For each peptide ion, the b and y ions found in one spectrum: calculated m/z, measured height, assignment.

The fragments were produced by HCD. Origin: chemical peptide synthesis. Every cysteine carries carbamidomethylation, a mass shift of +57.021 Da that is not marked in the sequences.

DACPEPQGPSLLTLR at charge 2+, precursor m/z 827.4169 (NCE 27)
mz:175.12 ab:323 <y1+>
mz:187.07 ab:233 <b2+>
mz:288.20 ab:230 <y2+>
mz:347.10 ab:4683 <b3+>
mz:389.25 ab:809 <y3+>
mz:502.33 ab:298 <y4+>
mz:541.32 ab:9131 <y10++>
mz:573.20 ab:1123 <b5+>
mz:654.37 ab:4829 <y12++>
mz:734.38 ab:3271 <y13++>
mz:798.31 ab:244 <b7+>
mz:799.50 ab:1194 <y7+>
mz:856.53 ab:2385 <y8+>
mz:984.58 ab:357 <y9+>
mz:1081.64 ab:10000 <y10+>
mz:1210.68 ab:759 <y11+>
mz:1265.58 ab:262 <b12+>
mz:1307.73 ab:6235 <y12+>

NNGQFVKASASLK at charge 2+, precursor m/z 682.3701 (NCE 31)
mz:147.11 ab:9619 <y1+>
mz:229.09 ab:5288 <b2+>
mz:260.20 ab:2358 <y2+>
mz:286.11 ab:1453 <b3+>
mz:414.17 ab:3110 <b4+>
mz:568.33 ab:7739 <y11++>
mz:576.34 ab:9287 <y6+>
mz:625.35 ab:2649 <y12++>
mz:704.43 ab:9600 <y7+>
mz:803.50 ab:7344 <y8+>
mz:950.57 ab:10000 <y9+>
mz:1135.65 ab:6572 <y11+>

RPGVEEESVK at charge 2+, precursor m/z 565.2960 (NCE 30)
mz:147.11 ab:10000 <y1+>
mz:246.18 ab:1506 <y2+>
mz:254.16 ab:1293 <b2+>
mz:333.21 ab:2810 <y3+>
mz:399.19 ab:953 <b7++>
mz:442.71 ab:1344 <b8++>
mz:462.26 ab:1416 <y4+>
mz:492.24 ab:502 <b9++>
mz:539.29 ab:635 <b5+>
mz:668.34 ab:1759 <b6+>
mz:797.38 ab:2375 <b7+>
mz:876.43 ab:599 <y8+>
mz:884.41 ab:4541 <b8+>
mz:973.48 ab:1672 <y9+>
mz:983.48 ab:5552 <b9+>

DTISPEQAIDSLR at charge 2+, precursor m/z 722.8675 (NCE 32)
mz:175.12 ab:798 <y1+>
mz:217.08 ab:2471 <b2+>
mz:288.20 ab:225 <y2+>
mz:330.17 ab:1156 <b3+>
mz:375.24 ab:2035 <y3+>
mz:401.72 ab:68 <y7++>
mz:417.20 ab:1718 <b4+>
mz:466.25 ab:83 <y8++>
mz:490.26 ab:1538 <y4+>
mz:514.25 ab:87 <b5+>
mz:514.77 ab:5127 <y9++>
mz:558.29 ab:2015 <y10++>
mz:603.35 ab:1354 <y5+>
mz:674.38 ab:2179 <y6+>
mz:802.44 ab:2155 <y7+>
mz:842.39 ab:67 <b8+>
mz:931.48 ab:1132 <y8+>
mz:1028.54 ab:10000 <y9+>
mz:1115.57 ab:5161 <y10+>
mz:1228.65 ab:399 <y11+>

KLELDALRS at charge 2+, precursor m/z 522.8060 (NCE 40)
mz:106.05 ab:231 <y1+>
mz:242.19 ab:1159 <b2+>
mz:262.15 ab:561 <y2+>
mz:371.23 ab:528 <b3+>
mz:375.24 ab:526 <y3+>
mz:446.27 ab:7372 <y4+>
mz:470.28 ab:124 <b8++>
mz:484.31 ab:147 <b4+>
mz:561.30 ab:3127 <y5+>
mz:599.34 ab:149 <b5+>
mz:670.38 ab:259 <b6+>
mz:674.38 ab:4827 <y6+>
mz:783.46 ab:148 <b7+>
mz:803.43 ab:10000 <y7+>
mz:916.51 ab:7518 <y8+>

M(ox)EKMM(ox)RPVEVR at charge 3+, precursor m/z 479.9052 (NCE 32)
mz:175.12 ab:2522 <y1+>
mz:274.19 ab:10000 <y2+>
mz:277.09 ab:974 <b2+>
mz:300.18 ab:888 <y5++>
mz:378.23 ab:1150 <y6++>
mz:403.23 ab:958 <y3+>
mz:405.18 ab:175 <b3+>
mz:420.18 ab:777 <b6++>
mz:451.75 ab:1078 <y7++>
mz:502.30 ab:374 <y4+>
mz:517.27 ab:7856 <y8++>
mz:536.22 ab:98 <b4+>
mz:581.32 ab:7451 <y9++>
mz:582.76 ab:1775 <b9++>
mz:599.35 ab:4619 <y5+>
mz:632.30 ab:239 <b10++>
mz:645.84 ab:2625 <y10++>

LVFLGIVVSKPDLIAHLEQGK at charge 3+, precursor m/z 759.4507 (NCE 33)
mz:147.11 ab:1897 <y1+>
mz:204.13 ab:840 <y2+>
mz:213.16 ab:10000 <b2+>
mz:332.19 ab:1475 <y3+>
mz:356.19 ab:523 <y6++>
mz:360.23 ab:6846 <b3+>
mz:391.71 ab:543 <y7++>
mz:461.24 ab:1472 <y4+>
mz:473.31 ab:332 <b4+>
mz:504.80 ab:480 <y9++>
mz:530.33 ab:2483 <b5+>
mz:574.32 ab:1465 <y5+>
mz:610.84 ab:1824 <y11++>
mz:643.42 ab:596 <b6+>
mz:674.88 ab:1194 <y12++>
mz:711.38 ab:2064 <y6+>
mz:718.40 ab:2844 <y13++>
mz:767.93 ab:2690 <y14++>
mz:782.42 ab:2084 <y7+>
mz:817.47 ab:4680 <y15++>
mz:874.01 ab:1447 <y16++>
mz:895.50 ab:985 <y8+>
mz:902.52 ab:7505 <y17++>
mz:959.06 ab:2798 <y18++>
mz:1008.58 ab:533 <y9+>
mz:1032.60 ab:4612 <y19++>
mz:1220.66 ab:4851 <y11+>
mz:1435.79 ab:1022 <y13+>

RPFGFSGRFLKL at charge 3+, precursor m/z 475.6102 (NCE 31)
mz:132.10 ab:2625 <y1+>
mz:254.16 ab:337 <b2+>
mz:260.20 ab:893 <y2+>
mz:346.68 ab:87 <b6++>
mz:401.23 ab:253 <b3+>
mz:410.76 ab:85 <y7++>
mz:453.24 ab:2366 <b8++>
mz:458.25 ab:2496 <b4+>
mz:526.77 ab:2605 <b9++>
mz:583.32 ab:5303 <b10++>
mz:605.32 ab:1105 <b5+>
mz:634.86 ab:325 <y11++>
mz:647.36 ab:10000 <b11++>
mz:733.47 ab:324 <y6+>
mz:749.37 ab:117 <b7+>
mz:820.50 ab:649 <y7+>
mz:967.57 ab:125 <y8+>
mz:1024.59 ab:289 <y9+>
mz:1171.66 ab:164 <y10+>

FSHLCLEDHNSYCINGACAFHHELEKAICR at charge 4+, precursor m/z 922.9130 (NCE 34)
mz:175.12 ab:4077 <y1+>
mz:243.13 ab:852 <b4++>
mz:335.15 ab:1537 <y2+>
mz:372.17 ab:10000 <b3+>
mz:448.23 ab:1346 <y3+>
mz:485.25 ab:3569 <b4+>
mz:519.27 ab:3684 <y4+>
mz:570.25 ab:2234 <b9++>
mz:578.30 ab:3809 <y9++>
mz:627.27 ab:5552 <b10++>
mz:645.28 ab:2281 <b5+>
mz:646.83 ab:3577 <y10++>
mz:647.37 ab:4021 <y5+>
mz:670.79 ab:3372 <b11++>
mz:720.36 ab:2444 <y11++>
mz:729.34 ab:1672 <y18+++>
mz:752.32 ab:2333 <b12++>
mz:758.37 ab:2554 <b6+>
mz:776.41 ab:3225 <y6+>
mz:832.34 ab:2957 <b13++>
mz:835.90 ab:3826 <y13++>
mz:871.42 ab:2292 <y14++>
mz:887.41 ab:1560 <b7+>
mz:889.49 ab:4590 <y7+>
mz:899.93 ab:6514 <y15++>
mz:956.95 ab:8882 <y16++>
mz:1002.43 ab:4863 <b8+>
mz:1013.49 ab:5449 <y17++>
mz:1018.53 ab:6621 <y8+>
mz:1093.51 ab:6851 <y18++>
mz:1106.50 ab:2344 <y27+++>
mz:1155.59 ab:8833 <y9+>
mz:1175.04 ab:2286 <y19++>
mz:1218.55 ab:1962 <y20++>
mz:1275.58 ab:1458 <y21++>
mz:1292.65 ab:3352 <y10+>

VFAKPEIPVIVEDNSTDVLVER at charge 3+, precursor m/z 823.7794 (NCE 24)
mz:175.12 ab:920 <y1+>
mz:247.14 ab:1098 <b2+>
mz:304.16 ab:3286 <y2+>
mz:318.18 ab:685 <b3+>
mz:403.23 ab:3086 <y3+>
mz:441.76 ab:4124 <b8++>
mz:446.28 ab:361 <b4+>
mz:491.29 ab:3955 <b9++>
mz:516.31 ab:3213 <y4+>
mz:547.83 ab:5884 <b10++>
mz:574.28 ab:349 <y10++>
mz:597.37 ab:2393 <b11++>
mz:615.38 ab:1240 <y5+>
mz:638.80 ab:432 <y11++>
mz:661.89 ab:508 <b12++>
mz:672.37 ab:268 <b6+>
mz:688.34 ab:1283 <y12++>
mz:719.40 ab:280 <b13++>
mz:730.41 ab:1849 <y6+>
mz:744.88 ab:768 <y13++>
mz:776.42 ab:793 <b14++>
mz:785.46 ab:4355 <b7+>
mz:819.94 ab:1385 <b15++>
mz:831.46 ab:3479 <y7+>
mz:842.94 ab:711 <y15++>
mz:882.51 ab:266 <b8+>
mz:918.49 ab:3293 <y8+>
mz:927.98 ab:321 <b17++>
mz:977.51 ab:346 <b18++>
mz:981.58 ab:10000 <b9+>
mz:1032.53 ab:2769 <y9+>
mz:1094.66 ab:6768 <b10+>
mz:1147.56 ab:5269 <y10+>
mz:1193.73 ab:1671 <b11+>
mz:1276.60 ab:5923 <y11+>
mz:1322.77 ab:640 <b12+>
mz:1375.67 ab:2791 <y12+>
mz:1488.75 ab:573 <y13+>

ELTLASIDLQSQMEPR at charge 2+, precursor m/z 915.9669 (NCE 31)
mz:175.12 ab:1124 <y1+>
mz:243.13 ab:2666 <b2+>
mz:272.17 ab:8086 <y2+>
mz:344.18 ab:3569 <b3+>
mz:532.25 ab:1051 <y4+>
mz:747.35 ab:3733 <y6+>
mz:875.40 ab:4795 <y7+>
mz:988.49 ab:4287 <y8+>
mz:1103.52 ab:10000 <y9+>
mz:1216.60 ab:4910 <y10+>
mz:1303.63 ab:9634 <y11+>
mz:1374.67 ab:5698 <y12+>
mz:1487.75 ab:1236 <y13+>